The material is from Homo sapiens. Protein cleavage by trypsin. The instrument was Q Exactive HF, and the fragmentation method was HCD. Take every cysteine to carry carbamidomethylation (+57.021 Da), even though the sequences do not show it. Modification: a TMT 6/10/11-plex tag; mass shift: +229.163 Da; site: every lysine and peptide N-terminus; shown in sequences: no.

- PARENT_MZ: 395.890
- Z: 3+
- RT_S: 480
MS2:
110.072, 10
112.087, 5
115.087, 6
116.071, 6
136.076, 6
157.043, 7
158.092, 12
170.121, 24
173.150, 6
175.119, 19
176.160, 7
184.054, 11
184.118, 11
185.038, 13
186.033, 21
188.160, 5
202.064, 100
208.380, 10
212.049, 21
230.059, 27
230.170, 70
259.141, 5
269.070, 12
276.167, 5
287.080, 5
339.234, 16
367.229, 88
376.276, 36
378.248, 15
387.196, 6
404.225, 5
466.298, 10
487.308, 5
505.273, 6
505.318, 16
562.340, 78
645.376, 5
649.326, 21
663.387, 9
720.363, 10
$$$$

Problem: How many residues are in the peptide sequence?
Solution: 9 amino acid residues.

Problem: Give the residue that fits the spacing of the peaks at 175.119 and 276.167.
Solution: With a residue mass of 101.048, threonine (T) matches the gap of 101.048.

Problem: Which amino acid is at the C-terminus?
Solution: Arginine, i.e. R.

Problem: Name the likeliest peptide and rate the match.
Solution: HVAGSTQTR, probability 0.99

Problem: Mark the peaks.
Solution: 367.229 = b1; 230.170 = whole tag; 649.326 = y6; 175.119 = y1; 339.234 = a1; 158.092 = y1-NH3; 184.118 = b1^2; 720.363 = y7; 466.298 = b2; 110.072 = H immonium; 387.196 = y3-NH3; 505.273 = y4; 276.167 = y2; 259.141 = y2-NH3; 112.087 = R-NH3 immonium; 404.225 = y3

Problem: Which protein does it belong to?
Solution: Protein Aster-B (GRAMD1B, Q3KR37), residues 597 to 605.